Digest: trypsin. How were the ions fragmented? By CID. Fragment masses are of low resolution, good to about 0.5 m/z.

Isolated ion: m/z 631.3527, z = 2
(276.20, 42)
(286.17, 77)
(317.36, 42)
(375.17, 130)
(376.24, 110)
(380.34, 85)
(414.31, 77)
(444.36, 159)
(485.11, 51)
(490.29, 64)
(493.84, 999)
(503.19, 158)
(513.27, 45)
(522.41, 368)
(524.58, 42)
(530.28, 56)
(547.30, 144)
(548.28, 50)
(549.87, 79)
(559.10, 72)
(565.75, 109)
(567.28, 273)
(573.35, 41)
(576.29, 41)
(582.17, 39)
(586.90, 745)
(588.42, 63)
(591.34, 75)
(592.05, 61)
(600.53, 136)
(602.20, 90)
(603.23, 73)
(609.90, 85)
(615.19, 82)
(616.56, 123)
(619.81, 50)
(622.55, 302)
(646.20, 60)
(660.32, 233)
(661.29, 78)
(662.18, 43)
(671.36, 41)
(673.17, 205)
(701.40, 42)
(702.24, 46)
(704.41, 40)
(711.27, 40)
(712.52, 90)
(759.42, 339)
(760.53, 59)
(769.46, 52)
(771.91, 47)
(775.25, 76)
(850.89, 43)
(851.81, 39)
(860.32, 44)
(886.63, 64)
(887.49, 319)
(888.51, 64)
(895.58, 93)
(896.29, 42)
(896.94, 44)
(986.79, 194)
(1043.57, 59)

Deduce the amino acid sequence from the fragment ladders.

Precursor record: m/z 631.3527 | charge 2+ | neutral mass 1260.691 Da.

Reading the y ions from the C-terminus, with water plus a proton (19.018) as the start:
y 276.20: +257.18 = a gap that may be A + W, or C(+57.02) + P, or E + Q, or R + T (this step gives no order)
y 375.17: +98.97 = V
y 503.19: +128.02 = Q
y 602.20: +99.01 = V
y 701.40: +99.20 = V
Between the last y ion and the whole peptide (MH+): 560.30 = a gap of unknown composition

b series, read from the N-terminus, beginning at a proton (1.007):
b2 414.31: +413.30 = a gap that may be A + L/I, or P + S, after taking off the terminal +229.16 (this step gives no order)
b4 660.32: +246.01 = a gap that may be D + M, or F + V, or M(+15.99) + V (this step gives no order)
b5 759.42: +99.10 = V
b6 887.49: +128.07 = Q
b 1043.57: +156.08 = a gap that may be R, or G + V (this step gives no order)
Remaining mass between the last b ion and MH+ - H2O: 200.12 = a gap that may be A + E, or L/I + S, or T + V (this step gives no order)

From b 414.31, y 701.40 and the neutral mass: 147.00 = F
From b 1043.57, y 276.20 and the neutral mass: 57.06 = G

So far the sequence reads (413.30 Da)FVVQVG(200.12 Da), with masses in place of the unread parts.

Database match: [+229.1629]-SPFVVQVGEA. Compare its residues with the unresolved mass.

The gap of 413.30 is [+229.1629]-SP, calculated 413.248.
The gap of 200.12 is EA, calculated 200.080.
Its calculated mass is 1260.692 Da, and the precursor gives 1260.691.

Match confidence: 0.99
Fragment annotation: 759.42 [b5], 887.49 [b6], 622.55 [precursor-H2O^2+], 660.32 [b4], 503.19 [y5], 375.17 [y4], 602.20 [y6], 661.29 [b4 13C], 414.31 [b2], 888.51 [b6 13C], 1043.57 [b8], 760.53 [b5 13C], 485.11 [y5-H2O], 701.40 [y7], 276.20 [y3]